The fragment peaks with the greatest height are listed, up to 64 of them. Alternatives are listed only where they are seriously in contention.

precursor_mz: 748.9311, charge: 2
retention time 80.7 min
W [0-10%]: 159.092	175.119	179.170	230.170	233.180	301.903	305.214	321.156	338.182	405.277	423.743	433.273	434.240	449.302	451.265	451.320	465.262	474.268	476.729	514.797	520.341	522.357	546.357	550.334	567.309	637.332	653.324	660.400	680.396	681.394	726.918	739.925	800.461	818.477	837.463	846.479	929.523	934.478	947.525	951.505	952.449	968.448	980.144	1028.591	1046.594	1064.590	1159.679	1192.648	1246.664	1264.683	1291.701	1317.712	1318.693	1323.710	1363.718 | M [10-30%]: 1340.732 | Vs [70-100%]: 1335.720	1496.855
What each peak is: 175.119 = y1; 338.182 = y2; 451.265 = y3; 550.334 = y4; 837.463 = y6; 951.505 = y7; 1064.590 = y8; 433.273 = b1; 546.357 = b2; 660.400 = b3; 846.479 = b4; 947.525 = b5; 1046.594 = b6; 1159.679 = b7; 321.156 = y2-NH3; 434.240 = y3-NH3; 934.478 = y7-NH3; 929.523 = b5-H2O; 1028.591 = b6-H2O; 405.277 = a1; 739.925 = precursor-H2O^2; 1496.855 = precursor; 159.092 = W immonium; 305.214 = cleaved tag
Peptide candidates: {"(tmtpro)-QINWTVLYR": 0.99}
PTMs: a TMTpro tag on the N-terminus
Precursor error: +0.3 ppm
Explained intensity: 41%
Measured neutral mass: 1495.848 Da
Residues the ladder does not order: none

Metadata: Experimental condition: organism: Homo sapiens; strain: H1299; material: cells. Cleavage enzyme: trypsin. The spectra were recorded on Q Exactive HF-X.